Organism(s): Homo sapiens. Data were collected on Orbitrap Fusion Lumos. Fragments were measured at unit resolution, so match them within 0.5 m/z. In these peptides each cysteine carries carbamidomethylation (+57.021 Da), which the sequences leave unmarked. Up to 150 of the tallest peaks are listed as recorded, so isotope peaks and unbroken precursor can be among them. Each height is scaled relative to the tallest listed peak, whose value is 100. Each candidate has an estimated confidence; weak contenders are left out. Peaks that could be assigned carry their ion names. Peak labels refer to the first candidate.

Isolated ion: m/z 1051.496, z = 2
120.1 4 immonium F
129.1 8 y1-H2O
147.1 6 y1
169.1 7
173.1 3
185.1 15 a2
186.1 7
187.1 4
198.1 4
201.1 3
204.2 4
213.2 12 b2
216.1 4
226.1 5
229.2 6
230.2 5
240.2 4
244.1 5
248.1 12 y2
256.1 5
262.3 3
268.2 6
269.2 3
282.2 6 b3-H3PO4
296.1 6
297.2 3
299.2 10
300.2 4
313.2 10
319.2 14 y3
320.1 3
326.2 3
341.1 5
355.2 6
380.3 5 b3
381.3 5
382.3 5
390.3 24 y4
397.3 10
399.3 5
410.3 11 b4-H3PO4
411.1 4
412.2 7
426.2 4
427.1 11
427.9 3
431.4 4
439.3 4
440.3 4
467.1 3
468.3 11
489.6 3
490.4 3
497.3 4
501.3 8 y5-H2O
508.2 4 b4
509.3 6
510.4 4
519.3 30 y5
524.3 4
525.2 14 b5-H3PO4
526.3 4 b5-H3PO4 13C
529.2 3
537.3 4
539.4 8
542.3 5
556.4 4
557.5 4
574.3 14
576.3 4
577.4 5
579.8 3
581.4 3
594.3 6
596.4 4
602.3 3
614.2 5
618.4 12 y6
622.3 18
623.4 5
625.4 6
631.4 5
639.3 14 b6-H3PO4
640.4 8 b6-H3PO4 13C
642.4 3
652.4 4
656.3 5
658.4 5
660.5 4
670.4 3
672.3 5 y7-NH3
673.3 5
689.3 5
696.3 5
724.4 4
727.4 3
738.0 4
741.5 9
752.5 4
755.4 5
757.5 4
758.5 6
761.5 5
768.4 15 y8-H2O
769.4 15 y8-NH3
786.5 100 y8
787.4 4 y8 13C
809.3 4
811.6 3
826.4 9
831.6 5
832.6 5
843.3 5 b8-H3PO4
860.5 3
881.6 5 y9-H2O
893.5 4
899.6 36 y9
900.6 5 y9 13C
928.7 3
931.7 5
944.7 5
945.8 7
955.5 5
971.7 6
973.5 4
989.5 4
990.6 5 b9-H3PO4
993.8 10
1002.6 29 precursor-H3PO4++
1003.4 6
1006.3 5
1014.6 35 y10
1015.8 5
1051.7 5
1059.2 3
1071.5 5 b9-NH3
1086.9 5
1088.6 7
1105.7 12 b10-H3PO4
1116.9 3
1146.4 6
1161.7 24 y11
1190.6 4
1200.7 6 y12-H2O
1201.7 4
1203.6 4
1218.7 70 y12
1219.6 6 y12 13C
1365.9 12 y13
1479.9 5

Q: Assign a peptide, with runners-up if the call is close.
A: LVS(+79.97)QDNFGFDLPAVEAATK [confident]